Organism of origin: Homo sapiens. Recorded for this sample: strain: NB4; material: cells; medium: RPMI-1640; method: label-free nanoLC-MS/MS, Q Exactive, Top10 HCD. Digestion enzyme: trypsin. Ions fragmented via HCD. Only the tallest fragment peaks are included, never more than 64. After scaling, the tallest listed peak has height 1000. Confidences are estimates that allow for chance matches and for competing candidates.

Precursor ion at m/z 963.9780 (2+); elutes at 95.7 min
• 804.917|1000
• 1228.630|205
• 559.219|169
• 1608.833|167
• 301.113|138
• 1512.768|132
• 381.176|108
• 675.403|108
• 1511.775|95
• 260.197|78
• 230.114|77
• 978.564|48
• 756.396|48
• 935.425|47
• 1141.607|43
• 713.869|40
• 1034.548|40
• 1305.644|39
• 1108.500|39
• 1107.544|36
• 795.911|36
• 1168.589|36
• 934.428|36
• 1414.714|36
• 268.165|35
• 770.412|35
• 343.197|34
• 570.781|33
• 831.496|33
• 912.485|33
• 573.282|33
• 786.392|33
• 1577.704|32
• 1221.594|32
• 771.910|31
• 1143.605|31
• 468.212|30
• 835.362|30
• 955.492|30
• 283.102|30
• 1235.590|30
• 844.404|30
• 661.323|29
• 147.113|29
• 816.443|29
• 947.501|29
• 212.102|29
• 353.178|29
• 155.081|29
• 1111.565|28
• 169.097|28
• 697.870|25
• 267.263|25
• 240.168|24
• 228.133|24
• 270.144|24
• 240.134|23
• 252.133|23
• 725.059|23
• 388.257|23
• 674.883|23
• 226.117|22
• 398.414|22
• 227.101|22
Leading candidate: [Carbamyl]-SSTPPGESYFGVSSLQLK
Estimated confidence: 0.99
Alternatives: none close
Modifications: carbamylation on the N-terminus | Chemical formula: C85H131N21O30 | Theoretical neutral mass: 1925.9371 Da | Intensity explained: 55% | Backbone bonds with an ion: 9 of 17 | Source protein: Serine/arginine repetitive matrix protein 2 (SRRM2, Q9UQ35) | Species: Homo sapiens | Observed mass: 1925.941 Da | Order not shown by the fragments: S1-T3, G6-Y9, G11-V12, S13-L15
Assigned peaks: 804.917 y15++, 1608.833 y15, 301.113 b3-H2O, 1512.768 y14 isotope, 381.176 int(PPGE), 675.403 y6, 1511.775 y14, 260.197 y2, 978.564 y9, 756.396 y14++, 795.911 y15-H2O++, 1414.714 y13, 831.496 y8, 468.212 int(PPGES), 147.113 y1, 155.081 int(PG), 252.133 int(PPG), 388.257 y3